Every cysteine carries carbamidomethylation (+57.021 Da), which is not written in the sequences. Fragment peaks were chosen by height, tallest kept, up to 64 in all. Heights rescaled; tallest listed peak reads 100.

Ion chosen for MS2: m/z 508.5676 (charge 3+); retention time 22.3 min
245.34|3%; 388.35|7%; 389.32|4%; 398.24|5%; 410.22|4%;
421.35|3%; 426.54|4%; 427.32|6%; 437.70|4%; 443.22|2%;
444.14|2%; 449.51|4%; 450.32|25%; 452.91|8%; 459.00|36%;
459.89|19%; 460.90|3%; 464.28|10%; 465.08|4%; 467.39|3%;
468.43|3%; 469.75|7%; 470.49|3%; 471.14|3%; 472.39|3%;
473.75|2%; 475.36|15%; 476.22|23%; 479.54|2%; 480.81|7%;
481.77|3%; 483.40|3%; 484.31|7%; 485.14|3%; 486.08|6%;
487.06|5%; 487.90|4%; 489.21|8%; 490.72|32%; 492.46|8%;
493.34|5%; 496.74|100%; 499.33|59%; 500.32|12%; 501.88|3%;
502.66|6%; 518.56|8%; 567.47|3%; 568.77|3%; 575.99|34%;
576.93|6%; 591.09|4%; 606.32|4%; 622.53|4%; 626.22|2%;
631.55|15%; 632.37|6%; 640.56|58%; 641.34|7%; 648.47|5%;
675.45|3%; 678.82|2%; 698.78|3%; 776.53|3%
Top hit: [Formyl]-SEEDMKGSEDLKK
Chance of being right: 80%
Measured neutral mass: 1522.681 Da
Annotation:
245.34|3% "unknown"; 388.35|7% "y(3)"; 389.32|4% "unknown"; 398.24|5% "unknown"; 410.22|4% "unknown";
421.35|3% "unknown"; 426.54|4% "unknown"; 427.32|6% "unknown"; 437.70|4% "unknown"; 443.22|2% "unknown";
444.14|2% "unknown"; 449.51|4% "unknown"; 450.32|25% "unknown"; 452.91|8% "y(8)²⁺"; 459.00|36% "unknown";
459.89|19% "unknown"; 460.90|3% "unknown"; 464.28|10% "unknown"; 465.08|4% "unknown"; 467.39|3% "unknown";
468.43|3% "unknown"; 469.75|7% "unknown"; 470.49|3% "unknown"; 471.14|3% "unknown"; 472.39|3% "unknown";
473.75|2% "unknown"; 475.36|15% "unknown"; 476.22|23% "unknown"; 479.54|2% "unknown"; 480.81|7% "unknown";
481.77|3% "unknown"; 483.40|3% "unknown"; 484.31|7% "unknown"; 485.14|3% "unknown"; 486.08|6% "unknown";
487.06|5% "unknown"; 487.90|4% "unknown"; 489.21|8% "b(4)"; 490.72|32% "unknown"; 492.46|8% "unknown";
493.34|5% "unknown"; 496.74|100% "unknown"; 499.33|59% "unknown"; 500.32|12% "unknown"; 501.88|3% "unknown";
502.66|6% "unknown"; 518.56|8% "y(9)²⁺"; 567.47|3% "unknown"; 568.77|3% "unknown"; 575.99|34% "y(10)²⁺";
576.93|6% "unknown"; 591.09|4% "unknown"; 606.32|4% "unknown"; 622.53|4% "unknown"; 626.22|2% "unknown";
631.55|15% "y(11)-H2O²⁺"; 632.37|6% "unknown"; 640.56|58% "y(11)²⁺"; 641.34|7% "unknown"; 648.47|5% "unknown";
675.45|3% "unknown"; 678.82|2% "unknown"; 698.78|3% "unknown"; 776.53|3% "y(7)"

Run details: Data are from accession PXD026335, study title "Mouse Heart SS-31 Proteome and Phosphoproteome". The sample was obtained from Mus musculus. The enzyme used for digestion was trypsin. Acquired with CID fragmentation. Fragment tolerance: 0.5 m/z.